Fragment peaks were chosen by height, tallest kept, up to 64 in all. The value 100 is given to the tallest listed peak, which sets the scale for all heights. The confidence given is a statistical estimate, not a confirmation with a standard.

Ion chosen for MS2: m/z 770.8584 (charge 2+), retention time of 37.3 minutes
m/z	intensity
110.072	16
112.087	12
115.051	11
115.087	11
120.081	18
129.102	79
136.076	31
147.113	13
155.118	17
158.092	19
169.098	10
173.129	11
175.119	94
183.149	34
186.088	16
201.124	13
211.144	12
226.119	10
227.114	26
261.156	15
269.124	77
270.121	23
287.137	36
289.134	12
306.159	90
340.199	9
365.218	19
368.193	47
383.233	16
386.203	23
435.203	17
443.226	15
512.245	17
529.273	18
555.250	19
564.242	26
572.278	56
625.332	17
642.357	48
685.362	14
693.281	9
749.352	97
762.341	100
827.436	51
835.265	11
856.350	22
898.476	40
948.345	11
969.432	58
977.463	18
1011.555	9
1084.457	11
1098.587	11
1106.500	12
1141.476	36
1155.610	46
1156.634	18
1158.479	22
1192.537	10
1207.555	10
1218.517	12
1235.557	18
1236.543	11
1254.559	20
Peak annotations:
- y1 +R, 175.12
- y2 +M, 306.16
- y3 +E, 435.20
- y4 +E, 564.24
- y5 +E, 693.28
- y6 +Y, 856.35
- y7 +L, 969.43
- y8 +D, 1084.46
- y9 +G, 1141.48
- y10 +L, 1254.56
- b5, 572.28
- b6 +L, 685.36
- b8 +YE, 977.46
- b9 +E, 1106.50
- b10 +E, 1235.56
- y1-NH3, 158.09
- y2-NH3, 289.13
- y10-H2O, 1236.54
- b2-NH3, 270.12
- b5-NH3, 555.25
- b10-NH3, 1218.52
- a10, 1207.56
- precursor-NH3²⁺, 762.34
- immonium R-NH3, 112.09
- immonium Y, 136.08
Best match: (carb)-SRLGDLYEEEMR
Conf.: high
Lower-ranked matches: none in contention
PTMs: carbamylation on the N-terminus
Theoretical neutral mass: 1539.6988 Da
Precursor mass error: +2.3 ppm
Backbone bonds with an ion: 10 of 11
Protein: Vimentin (VIM, P08670)
Protein's organism: Homo sapiens
Precursor neutral mass: 1539.702 Da
Stretches of unproven order: S1-R2

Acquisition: The sample material stems from Homo sapiens. Experimental condition: material: lung tissue; clinical group: lung squamous cell carcinoma tumor; method: label-free LC-MS/MS, Q Exactive, basic reversed-phase fractionation; fraction: bRPLC fraction 01. The digestion used trypsin. Peptide fragmentation: HCD.